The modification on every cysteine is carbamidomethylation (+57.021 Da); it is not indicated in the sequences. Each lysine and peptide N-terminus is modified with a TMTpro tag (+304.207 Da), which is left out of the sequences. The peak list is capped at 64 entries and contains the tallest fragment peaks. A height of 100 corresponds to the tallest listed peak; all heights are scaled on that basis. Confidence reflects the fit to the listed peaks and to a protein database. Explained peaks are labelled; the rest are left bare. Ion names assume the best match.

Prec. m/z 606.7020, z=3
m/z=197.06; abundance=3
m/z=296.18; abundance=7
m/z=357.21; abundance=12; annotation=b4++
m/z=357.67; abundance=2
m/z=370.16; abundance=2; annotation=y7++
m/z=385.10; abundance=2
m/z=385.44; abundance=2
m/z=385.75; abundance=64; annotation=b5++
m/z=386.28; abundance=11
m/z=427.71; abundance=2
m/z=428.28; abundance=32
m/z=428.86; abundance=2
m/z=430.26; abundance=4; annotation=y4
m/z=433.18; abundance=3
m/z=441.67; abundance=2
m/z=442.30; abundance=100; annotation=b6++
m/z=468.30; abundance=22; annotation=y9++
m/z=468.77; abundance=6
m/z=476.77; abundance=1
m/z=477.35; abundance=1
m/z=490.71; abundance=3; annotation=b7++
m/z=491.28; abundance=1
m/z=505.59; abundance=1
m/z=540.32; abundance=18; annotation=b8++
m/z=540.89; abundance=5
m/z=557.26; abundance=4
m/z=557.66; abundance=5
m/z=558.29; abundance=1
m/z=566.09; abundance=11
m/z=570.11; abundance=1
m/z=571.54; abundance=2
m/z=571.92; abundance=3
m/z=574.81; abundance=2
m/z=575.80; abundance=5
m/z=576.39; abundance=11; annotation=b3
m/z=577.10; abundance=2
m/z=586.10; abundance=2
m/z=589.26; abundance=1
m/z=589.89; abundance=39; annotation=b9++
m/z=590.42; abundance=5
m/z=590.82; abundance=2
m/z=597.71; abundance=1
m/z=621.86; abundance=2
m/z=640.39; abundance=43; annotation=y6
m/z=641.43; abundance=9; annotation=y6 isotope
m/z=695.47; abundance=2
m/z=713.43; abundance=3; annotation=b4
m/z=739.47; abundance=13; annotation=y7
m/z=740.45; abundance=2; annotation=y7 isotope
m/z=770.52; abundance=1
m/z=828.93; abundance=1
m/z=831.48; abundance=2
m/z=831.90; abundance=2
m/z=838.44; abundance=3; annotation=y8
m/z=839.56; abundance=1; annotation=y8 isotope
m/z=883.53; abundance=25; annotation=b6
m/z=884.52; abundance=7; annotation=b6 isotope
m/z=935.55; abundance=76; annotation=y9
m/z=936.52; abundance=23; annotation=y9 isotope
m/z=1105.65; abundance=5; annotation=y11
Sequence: ATVHGLPVVPIPGTR
P(correct): 0.99
Modifications: only the fixed ones
Calculated monoisotopic mass: 1817.0848 Da
Mass error: -0.3 ppm
Backbone bonds with an ion: 8 of 14
From protein: Aldo-keto reductase (KY5_2459c, A0A291Q7M1)
Residues whose order the peaks leave open: A1-V3, P10-I11, P12-R15

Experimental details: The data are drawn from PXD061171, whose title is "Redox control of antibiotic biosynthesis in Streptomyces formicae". Taxon: Streptomyces formicae. Experimental condition: material: whole-cell biomass; medium: SFM agar; time: 5 days growth. Digestion: trypsin. Setup: Orbitrap Eclipse, CID. The fragment scans are low resolution (about ±0.5 m/z).